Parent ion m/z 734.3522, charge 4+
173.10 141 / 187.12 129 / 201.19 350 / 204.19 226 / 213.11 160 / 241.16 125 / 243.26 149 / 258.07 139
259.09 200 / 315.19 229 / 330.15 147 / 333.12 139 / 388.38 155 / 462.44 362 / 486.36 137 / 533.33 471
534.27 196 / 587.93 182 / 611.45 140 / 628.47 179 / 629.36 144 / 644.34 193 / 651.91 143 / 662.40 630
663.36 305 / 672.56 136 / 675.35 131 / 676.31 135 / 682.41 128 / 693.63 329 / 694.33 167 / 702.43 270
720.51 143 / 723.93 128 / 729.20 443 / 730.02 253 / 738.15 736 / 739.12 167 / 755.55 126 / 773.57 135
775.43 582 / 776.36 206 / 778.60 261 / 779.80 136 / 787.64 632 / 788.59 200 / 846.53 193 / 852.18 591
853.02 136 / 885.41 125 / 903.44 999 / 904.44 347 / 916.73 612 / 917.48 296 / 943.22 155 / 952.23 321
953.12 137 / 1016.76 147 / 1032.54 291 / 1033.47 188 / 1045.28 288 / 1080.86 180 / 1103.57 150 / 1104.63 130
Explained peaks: 187.12 y2-NH3 | 204.19 y2 | 315.19 y3-H2O | 333.12 y3 | 388.38 y7++ | 462.44 y4 | 533.33 y5 | 534.27 y5 13C | 587.93 b9++ | 644.34 y6-H2O | 651.91 b10++ | 662.40 y6 | 663.36 y6 13C | 675.35 b5 | 702.43 b11++ | 738.15 b12++ | 775.43 y7 | 776.36 y7 13C | 778.60 b13-H2O++ | 787.64 b13++ | 846.53 y8 | 852.18 b14++ | 903.44 y9 | 904.44 y9 13C | 916.73 b15++ | 943.22 b16-H2O++ | 952.23 b16++ | 1016.76 b17++ | 1032.54 y10 | 1033.47 y10 13C | 1045.28 b18++ | 1080.86 b19++ | 1103.57 y11 | 1104.63 y11 13C
Top hit: RLEM(+15.99)EKEELQTAVEEAEGALEAEEGK
Match confidence: 0.99
Theoretical neutral mass: 2933.3812 Da
Intensity explained: 67%
Bond coverage: 17 of 25
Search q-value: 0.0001
Measured neutral mass: 2933.380 Da

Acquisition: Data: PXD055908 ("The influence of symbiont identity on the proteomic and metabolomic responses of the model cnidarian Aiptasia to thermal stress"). The sample under study is from Exaiptasia diaphana. Recorded for this sample: material: host tissue fraction (symbionts removed). Protease used: trypsin. Note that the data were acquired on Orbitrap Fusion Lumos with HCD fragmentation. Fragment tolerance: 0.5 m/z.